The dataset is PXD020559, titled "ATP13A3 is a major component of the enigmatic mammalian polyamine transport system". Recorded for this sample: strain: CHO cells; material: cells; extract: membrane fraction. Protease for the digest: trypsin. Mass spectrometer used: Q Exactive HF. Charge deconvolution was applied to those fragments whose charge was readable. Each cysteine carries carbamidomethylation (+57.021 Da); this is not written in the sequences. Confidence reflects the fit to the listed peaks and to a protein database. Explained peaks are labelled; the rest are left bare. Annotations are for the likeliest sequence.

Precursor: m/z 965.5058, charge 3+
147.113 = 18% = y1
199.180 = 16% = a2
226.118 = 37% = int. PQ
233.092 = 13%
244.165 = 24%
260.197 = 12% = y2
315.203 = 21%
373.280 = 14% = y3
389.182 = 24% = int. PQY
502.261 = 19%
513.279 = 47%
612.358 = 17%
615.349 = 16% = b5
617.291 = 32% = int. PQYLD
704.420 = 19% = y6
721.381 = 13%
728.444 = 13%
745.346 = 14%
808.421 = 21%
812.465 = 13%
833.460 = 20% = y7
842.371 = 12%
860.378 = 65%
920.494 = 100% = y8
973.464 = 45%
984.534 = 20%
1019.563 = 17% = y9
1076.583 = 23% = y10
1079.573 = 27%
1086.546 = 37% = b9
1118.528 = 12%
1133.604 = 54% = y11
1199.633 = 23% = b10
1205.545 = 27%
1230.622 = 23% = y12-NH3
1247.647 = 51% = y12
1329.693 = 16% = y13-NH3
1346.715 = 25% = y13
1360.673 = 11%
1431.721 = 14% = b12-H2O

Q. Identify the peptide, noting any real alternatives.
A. LLPQYLDQDLYSVVNGGVSETTELLK (prob. 99%)

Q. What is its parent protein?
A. Aldehyde dehydrogenase (LOC100757658, A0A9J7GDZ1), residues 150 to 175; the same sequence is also encoded elsewhere (other genes: 1).